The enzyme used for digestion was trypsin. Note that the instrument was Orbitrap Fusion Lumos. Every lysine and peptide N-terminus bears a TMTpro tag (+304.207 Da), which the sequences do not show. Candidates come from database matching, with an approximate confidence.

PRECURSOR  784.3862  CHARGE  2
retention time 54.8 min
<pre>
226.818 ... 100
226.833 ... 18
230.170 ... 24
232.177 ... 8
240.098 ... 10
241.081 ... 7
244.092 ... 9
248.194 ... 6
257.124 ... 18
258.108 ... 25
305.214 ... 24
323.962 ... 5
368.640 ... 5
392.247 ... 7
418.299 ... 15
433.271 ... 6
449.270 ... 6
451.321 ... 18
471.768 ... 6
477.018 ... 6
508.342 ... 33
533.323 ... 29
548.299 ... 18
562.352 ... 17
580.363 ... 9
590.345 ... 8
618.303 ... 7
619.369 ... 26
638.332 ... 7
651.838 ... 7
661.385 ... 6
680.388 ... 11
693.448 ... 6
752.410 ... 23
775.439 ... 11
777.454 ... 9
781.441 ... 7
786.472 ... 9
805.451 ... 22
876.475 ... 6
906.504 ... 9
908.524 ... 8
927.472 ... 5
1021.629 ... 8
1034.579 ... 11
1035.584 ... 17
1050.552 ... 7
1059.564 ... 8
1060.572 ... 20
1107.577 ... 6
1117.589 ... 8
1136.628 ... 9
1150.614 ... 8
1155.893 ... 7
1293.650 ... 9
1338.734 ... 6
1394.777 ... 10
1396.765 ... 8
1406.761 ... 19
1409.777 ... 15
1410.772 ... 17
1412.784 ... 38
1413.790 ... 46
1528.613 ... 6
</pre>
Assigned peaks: 257.124 [y2-H2O+]; 258.108 [y2-NH3+]; 305.214 [cleaved tag]; 392.247 [b1+]; 449.270 [b2+]; 562.352 [b3+]; 619.369 [b4+]; 777.454 [a5+]; 805.451 [b5+]; 906.504 [b6+]; 1050.552 [b8+]; 1107.577 [b9+]; 1293.650 [b11+]
Candidate sequences:
  SGIGWTGSGGEQQ (confidence 90%)
PTMs: only the fixed ones
Molecular formula: C60[13C]7H103N17[15N]2O24
Calculated monoisotopic mass: 1566.7599 Da
Precursor mass error: -1.3 ppm
Matched intensity: 21%
Precursor neutral mass: 1566.758 Da
Residues whose order the peaks leave open: G7-S8, G10-E11